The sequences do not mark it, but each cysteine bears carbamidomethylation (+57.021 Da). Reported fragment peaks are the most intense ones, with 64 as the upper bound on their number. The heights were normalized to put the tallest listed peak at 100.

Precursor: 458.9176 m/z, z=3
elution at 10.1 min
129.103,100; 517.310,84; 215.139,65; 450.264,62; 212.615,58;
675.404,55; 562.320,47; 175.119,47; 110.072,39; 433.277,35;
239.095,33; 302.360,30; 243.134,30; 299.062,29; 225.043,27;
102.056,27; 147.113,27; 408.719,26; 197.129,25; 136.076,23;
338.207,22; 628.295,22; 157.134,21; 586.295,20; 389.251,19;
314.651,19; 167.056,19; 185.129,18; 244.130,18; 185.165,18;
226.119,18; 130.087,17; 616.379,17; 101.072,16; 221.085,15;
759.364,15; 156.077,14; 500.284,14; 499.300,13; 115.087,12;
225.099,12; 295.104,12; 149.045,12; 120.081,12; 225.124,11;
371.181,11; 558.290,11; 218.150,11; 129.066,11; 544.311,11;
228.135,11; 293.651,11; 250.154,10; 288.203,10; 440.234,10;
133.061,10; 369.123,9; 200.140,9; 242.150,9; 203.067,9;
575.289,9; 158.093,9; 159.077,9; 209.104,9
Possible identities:
1. KTEAQNSVQTIR 99%
PTMs: none; Monoisotopic mass: 1373.7263 Da; Explained intensity: 21%; Bonds covered: 6 of 11; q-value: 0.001; Peptide ends: one end was not made by the enzyme; Residues the ladder does not order: K1-Q5, N6-S7
Fragment assignments:
101.072,Q immonium
102.056,E immonium
158.093,y1-NH3
175.119,y1
250.154,y4-H2O++
288.203,y2
371.181,b7-H2O++
389.251,y3
499.300,y4-H2O
500.284,y4-NH3
517.310,y4
558.290,b5
616.379,y5
759.364,b7

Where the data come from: Sample from Legionella pneumophila. Proteolysis was carried out with trypsin. The spectra come from Q Exactive, and fragmentation was by HCD.